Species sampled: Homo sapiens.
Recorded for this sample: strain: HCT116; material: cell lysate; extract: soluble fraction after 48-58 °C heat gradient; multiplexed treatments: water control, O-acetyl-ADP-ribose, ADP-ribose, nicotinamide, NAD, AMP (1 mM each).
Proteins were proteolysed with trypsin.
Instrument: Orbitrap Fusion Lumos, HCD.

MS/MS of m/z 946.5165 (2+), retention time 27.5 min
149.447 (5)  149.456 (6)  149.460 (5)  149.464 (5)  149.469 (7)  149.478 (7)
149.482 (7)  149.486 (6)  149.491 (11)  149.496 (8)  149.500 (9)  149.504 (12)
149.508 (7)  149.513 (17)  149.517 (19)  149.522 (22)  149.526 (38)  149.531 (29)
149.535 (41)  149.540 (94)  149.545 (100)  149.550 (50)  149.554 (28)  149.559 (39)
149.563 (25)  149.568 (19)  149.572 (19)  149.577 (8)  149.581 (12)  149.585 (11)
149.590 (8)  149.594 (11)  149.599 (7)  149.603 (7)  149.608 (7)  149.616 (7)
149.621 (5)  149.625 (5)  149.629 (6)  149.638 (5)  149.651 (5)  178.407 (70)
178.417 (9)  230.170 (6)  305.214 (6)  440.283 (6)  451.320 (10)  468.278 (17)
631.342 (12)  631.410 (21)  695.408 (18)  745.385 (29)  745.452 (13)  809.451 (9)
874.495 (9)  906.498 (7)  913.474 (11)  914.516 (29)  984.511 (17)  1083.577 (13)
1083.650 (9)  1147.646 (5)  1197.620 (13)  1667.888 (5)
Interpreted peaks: [(451.32, "y1 +K(tmtpro)"), (695.41, "y3 +PM(ox)"), (809.45, "y4 +N"), (1147.65, "y8"), (468.28, "b1 +(tmtpro)-Y"), (631.34, "b2 +Y"), (745.39, "b3 +N"), (913.47, "b5 +PA"), (984.51, "b6 +A"), (1083.58, "b7 +V"), (1197.62, "b8 +N"), (631.41, "y3-CH4SO"), (745.45, "y4-CH4SO"), (1083.65, "y8-CH4SO"), (440.28, "a1"), (914.52, "precursor-CH4SO²⁺"), (305.21, "cleaved tag")]
Possible peptides:
#1 (tmtpro)-YYNPAAVNPM(ox)K(tmtpro) - good
Calculated mass: 1891.0159 Da; Precursor mass error: +1.3 ppm; Intensity explained: 22%; Bond coverage: 8 of 10; From protein: Arginine/serine-rich coiled-coil protein 2 (RSRC2, Q7L4I2); Organism: Homo sapiens; Cleavage: one end was not made by the enzyme; Order not shown by the fragments: P4-A5, P9-M10